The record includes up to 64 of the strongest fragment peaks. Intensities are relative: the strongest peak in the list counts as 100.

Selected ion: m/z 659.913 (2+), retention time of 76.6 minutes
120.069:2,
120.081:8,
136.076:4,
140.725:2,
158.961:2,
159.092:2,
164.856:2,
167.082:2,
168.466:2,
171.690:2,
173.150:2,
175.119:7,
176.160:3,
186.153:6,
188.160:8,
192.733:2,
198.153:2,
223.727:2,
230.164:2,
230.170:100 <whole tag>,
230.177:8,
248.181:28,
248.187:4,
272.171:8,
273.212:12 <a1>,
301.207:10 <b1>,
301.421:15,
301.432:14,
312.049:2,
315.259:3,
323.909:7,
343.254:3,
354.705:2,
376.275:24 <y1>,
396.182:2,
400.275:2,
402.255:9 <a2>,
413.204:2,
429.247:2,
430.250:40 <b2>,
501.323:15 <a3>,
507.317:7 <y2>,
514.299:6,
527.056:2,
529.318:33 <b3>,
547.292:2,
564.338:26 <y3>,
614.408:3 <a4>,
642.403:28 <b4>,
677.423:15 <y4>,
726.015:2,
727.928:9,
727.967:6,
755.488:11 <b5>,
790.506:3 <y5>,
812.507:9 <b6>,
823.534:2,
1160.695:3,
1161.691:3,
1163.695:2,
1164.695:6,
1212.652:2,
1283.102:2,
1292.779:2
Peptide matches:
#1 [+229.1629]-AEVLLGMK[+229.1629] (99%)
Chemical formula: C54[13C]8H109N11[15N]2O15S; Matched intensity: 62%; Bonds covered: 7 of 7; From protein: Thrombospondin type-1 domain-containing protein 7A (Thsd7a, Q69ZU6); Taxon: Mus musculus; Neutral mass: 1317.811 Da

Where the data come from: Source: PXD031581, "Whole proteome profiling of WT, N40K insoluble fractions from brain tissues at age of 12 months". Derived from Mus musculus. Recorded for this sample: run type: fraction series; material: hippocampus; time: 12 months of age; extract: RIPA-insoluble fraction (8 M urea, 2% SDS); tmt mix: wild type and N40K transgenic; fraction: 30. Cleaved with trypsin. How were the spectra acquired? On Q Exactive HF, using HCD.